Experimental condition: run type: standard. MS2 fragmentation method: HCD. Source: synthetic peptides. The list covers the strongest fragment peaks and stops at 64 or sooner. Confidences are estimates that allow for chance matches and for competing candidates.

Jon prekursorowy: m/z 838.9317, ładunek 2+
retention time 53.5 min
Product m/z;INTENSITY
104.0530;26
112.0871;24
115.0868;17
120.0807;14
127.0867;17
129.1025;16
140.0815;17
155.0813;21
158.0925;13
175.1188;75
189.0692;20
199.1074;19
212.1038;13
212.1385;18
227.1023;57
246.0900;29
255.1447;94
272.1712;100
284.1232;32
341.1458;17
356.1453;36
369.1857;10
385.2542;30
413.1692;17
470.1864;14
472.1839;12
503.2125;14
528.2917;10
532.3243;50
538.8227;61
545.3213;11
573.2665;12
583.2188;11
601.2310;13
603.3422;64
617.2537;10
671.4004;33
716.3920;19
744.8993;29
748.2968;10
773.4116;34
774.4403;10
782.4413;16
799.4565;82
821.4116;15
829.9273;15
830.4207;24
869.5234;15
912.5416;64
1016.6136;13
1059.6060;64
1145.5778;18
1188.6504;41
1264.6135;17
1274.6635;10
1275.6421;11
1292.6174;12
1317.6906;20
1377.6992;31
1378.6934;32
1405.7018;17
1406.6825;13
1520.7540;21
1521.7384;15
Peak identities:
| m/z | ion |
|---|---|
| 104.0530 | imm(M) |
| 112.0871 | imm(R-17) |
| 120.0807 | imm(F) |
| 127.0867 | internal-GP-28 |
| 155.0813 | internal-GP |
| 158.0925 | y(1)-17 |
| 175.1188 | y(1) |
| 189.0692 | b(2) |
| 199.1074 | internal-PE-28 |
| 212.1038 | internal-GGP |
| 227.1023 | internal-PE |
| 246.0900 | b(3) |
| 255.1447 | y(2)-17 |
| 272.1712 | y(2) |
| 284.1232 | internal-GPE |
| 341.1458 | internal-GGPE |
| 356.1453 | internal-PEE |
| 385.2542 | y(3) |
| 413.1692 | internal-GPEE |
| 472.1839 | b(5) |
| 503.2125 | internal-PEEF |
| 532.3243 | y(4) |
| 538.8227 | y(8)^2 |
| 545.3213 | internal-FIQR |
| 573.2665 | b(10)^2 |
| 583.2188 | b(6)-18 |
| 601.2310 | b(6) |
| 603.3422 | y(9)^2 |
| 671.4004 | y(5)-17 |
| 716.3920 | y(11)^2 |
| 744.8993 | y(12)^2 |
| 748.2968 | b(7) |
| 773.4116 | y(13)^2 |
| 799.4565 | y(6)-17 |
| 829.9273 | precursor-18^2 |
| 830.4207 | precursor-17^2 |
| 912.5416 | y(7)-17 |
| 1059.6060 | y(8)-17 |
| 1188.6504 | y(9)-17 |
| 1264.6135 | a(11) |
| 1292.6174 | b(11) |
| 1317.6906 | y(10)-17 |
| 1377.6992 | a(12) |
| 1378.6934 | a(12) 13C |
| 1405.7018 | b(12) |
Interpretation: MGGPEEFIQRFLPR
ID confidence: almost certain
Alternative assignments: n/a
Modified residues: none
Formula: C76H117N21O20S
Calculated mass: 1675.8504 Da
Error: -1.0 ppm
Cleavages seen: 10 of 13
Order not shown by the fragments: P4-E5, I8-R10